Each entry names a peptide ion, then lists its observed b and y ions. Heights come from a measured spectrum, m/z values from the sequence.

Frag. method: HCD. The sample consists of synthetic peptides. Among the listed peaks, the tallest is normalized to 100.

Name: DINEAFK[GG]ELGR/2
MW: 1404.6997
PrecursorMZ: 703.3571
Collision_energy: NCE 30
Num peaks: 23
175.119 9 y1
229.118 33 b2
232.140 39 y2
343.161 31 b3
345.224 23 y3
358.706 1 y5++
432.240 6 y6++
467.759 8 y7++
472.204 27 b4
474.267 45 y4
532.280 10 y8++
543.241 18 b5
589.302 41 y9++
645.844 5 y10++
690.309 5 b6
716.405 58 y5
863.473 99 y6
932.447 4 b7
934.510 100 y7
1061.490 3 b8
1063.553 46 y8
1174.574 3 b9
1177.596 53 y9

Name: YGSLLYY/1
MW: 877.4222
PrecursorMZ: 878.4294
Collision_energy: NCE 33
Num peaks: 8
182.081 5 y1
221.092 29 b2
308.124 100 b3
345.145 27 y2
421.208 46 b4
458.229 2 y3
534.292 18 b5
697.356 1 b6

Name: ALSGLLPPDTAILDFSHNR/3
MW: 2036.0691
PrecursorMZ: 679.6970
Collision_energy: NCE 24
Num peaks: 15
185.128 7 b2
272.160 2 b3
329.182 4 b4
442.266 9 b5
555.350 6 b6
660.321 2 y5
693.344 3 y12++
741.870 100 y13++
775.348 1 y6
798.412 19 y14++
883.465 3 y16++
888.432 1 y7
926.981 11 y17++
1385.681 2 y12
1482.734 2 y13

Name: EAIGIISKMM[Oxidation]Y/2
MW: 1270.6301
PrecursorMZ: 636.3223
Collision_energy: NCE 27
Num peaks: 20
182.081 4 y1
201.087 46 b2
314.171 10 b3
329.117 7 y2
371.193 27 b4
394.688 2 y6++
451.230 2 y7++
460.157 8 y3
484.277 15 b5
536.282 6 y9++
588.252 16 y4
597.361 3 b6
675.284 57 y5
684.393 1 b7
788.368 100 y6
901.452 17 y7
943.528 3 b9
958.474 73 y8
1071.558 10 y9
1090.563 2 b10

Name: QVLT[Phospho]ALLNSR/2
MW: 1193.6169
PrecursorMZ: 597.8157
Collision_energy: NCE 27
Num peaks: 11
175.119 9 y1
228.134 40 b2
262.151 17 y2
341.218 17 b3
376.194 50 y3
484.252 11 y8++
489.278 94 y4
602.362 100 y5
673.399 61 y6
854.413 25 y7
967.497 41 y8

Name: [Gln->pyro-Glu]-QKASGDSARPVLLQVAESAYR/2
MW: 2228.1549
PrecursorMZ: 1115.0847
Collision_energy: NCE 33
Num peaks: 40
175.119 36 y1
240.134 4 b2
311.171 24 b3
338.182 5 y2
398.203 4 b4
409.219 3 y3
455.225 2 b5
496.251 35 y4
570.252 7 b6
597.317 3 b12++
625.294 3 y5
653.859 3 b13++
657.284 2 b7
696.331 8 y6
717.889 8 b14++
728.321 3 b8
751.428 3 y13++
767.423 2 b15++
786.946 4 y14++
795.400 6 y7
802.941 2 b16++
830.462 100 y15++
884.422 17 b9
887.976 2 y16++
916.487 1 y17++
923.458 7 y8
960.003 2 y18++
981.475 4 b10
995.521 2 y19++
1036.542 8 y9
1080.543 5 b11
1149.626 7 y10
1193.627 3 b12
1248.695 2 y11
1306.711 3 b13
1345.747 33 y12
1434.770 3 b14
1533.838 2 b15
1604.875 1 b16
1733.918 5 b17

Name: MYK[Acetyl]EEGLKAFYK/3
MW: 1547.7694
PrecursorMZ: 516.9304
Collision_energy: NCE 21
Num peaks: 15
147.113 3 y1
295.111 9 b2
413.745 7 y7++
465.217 4 b3
478.266 9 y8++
511.255 10 b8++
528.282 2 y4
542.787 15 y9++
546.773 2 b9++
594.259 3 b4
627.840 91 y10++
656.377 2 y5
709.372 100 y11++
723.302 2 b5
893.407 2 b7

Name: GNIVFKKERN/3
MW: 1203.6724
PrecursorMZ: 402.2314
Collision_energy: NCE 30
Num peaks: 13
172.072 43 b2
273.653 2 y4++
285.156 5 b3
289.162 6 y2
337.701 29 y5++
411.235 100 y6++
418.204 23 y3
460.769 96 y7++
517.311 44 y8++
546.299 58 y4
674.394 31 y5
821.463 23 y6
920.531 2 y7

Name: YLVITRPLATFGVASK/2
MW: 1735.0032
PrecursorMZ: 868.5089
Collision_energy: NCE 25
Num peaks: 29
147.113 48 y1
234.145 80 y2
277.155 67 b2
305.182 100 y3
376.223 26 b3
461.272 18 y5
564.842 14 b10++
608.340 25 y6
624.359 12 y12++
666.887 49 b12++
680.901 33 y13++
709.388 16 y7
716.422 33 b13++
730.435 49 y14++
746.456 40 b6
751.940 22 b14++
780.425 11 y8
795.456 14 b15++
956.593 22 b8
990.562 56 y10
1027.630 24 b9
1128.678 14 b10
1247.711 30 y12
1275.746 30 b11
1332.767 55 b12
1431.836 96 b13
1459.863 14 y14
1502.873 86 b14
1589.905 48 b15

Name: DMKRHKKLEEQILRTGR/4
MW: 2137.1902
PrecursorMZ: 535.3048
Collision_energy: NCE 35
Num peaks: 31
175.119 19 y1
232.140 3 y2
247.075 1 b2
301.690 1 y5++
333.188 8 y3
334.668 4 b5++
358.232 2 y6++
398.716 33 b6++
422.262 19 y7++
448.265 13 y11+++
462.763 22 b7++
475.254 4 b11+++
486.783 26 y8++
490.963 13 y12+++
519.305 10 b8++
536.650 9 y13+++
551.304 51 y9++
583.827 3 b9++
588.683 10 y14+++
602.677 1 b14+++
607.846 100 y10++
631.382 30 y15+++
648.348 5 b10++
668.330 9 b5
671.894 47 y11++
675.062 2 y16+++
712.377 4 b11++
735.941 5 y12++
768.919 2 b12++
796.425 7 b6
804.471 2 y13++

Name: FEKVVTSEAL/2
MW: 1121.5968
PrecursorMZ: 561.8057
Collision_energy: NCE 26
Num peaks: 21
132.102 77 y1
203.139 100 y2
277.118 23 b2
332.182 7 y3
352.703 2 b6++
396.219 4 b7++
405.213 9 b3
419.214 7 y4
460.740 57 b8++
496.258 41 b9++
504.282 28 b4
520.261 17 y5
603.350 47 b5
619.330 5 y6
704.398 26 b6
718.398 1 y7
791.430 19 b7
846.493 23 y8
920.472 83 b8
975.536 5 y9
991.509 62 b9

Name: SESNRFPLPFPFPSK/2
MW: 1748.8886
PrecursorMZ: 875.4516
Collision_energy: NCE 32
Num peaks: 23
147.113 13 y1
217.082 3 b2
234.145 15 y2
331.198 100 y3
466.235 3 b8++
478.266 6 y4
514.762 7 b9++
574.258 6 b5
575.319 34 y5
588.296 6 b10++
636.822 6 b11++
710.356 3 b12++
721.326 9 b6
722.387 3 y6
767.414 7 y13++
818.379 2 b7
819.440 17 y7
931.463 39 b8
1028.516 4 b9
1029.577 5 y9
1175.584 57 b10
1272.637 3 b11
1419.706 39 b12

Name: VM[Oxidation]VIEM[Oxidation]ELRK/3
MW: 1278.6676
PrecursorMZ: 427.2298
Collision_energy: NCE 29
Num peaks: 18
147.113 15 y1
208.653 8 y3++
247.111 79 b2
303.214 21 y2
346.180 20 b3
346.692 14 y5++
411.213 41 y6++
416.298 37 y3
459.264 9 b4
467.755 75 y7++
517.289 93 y8++
545.341 36 y4
588.306 3 b5
590.807 65 y9++
692.376 39 y5
821.419 100 y6
934.503 58 y7
1033.571 7 y8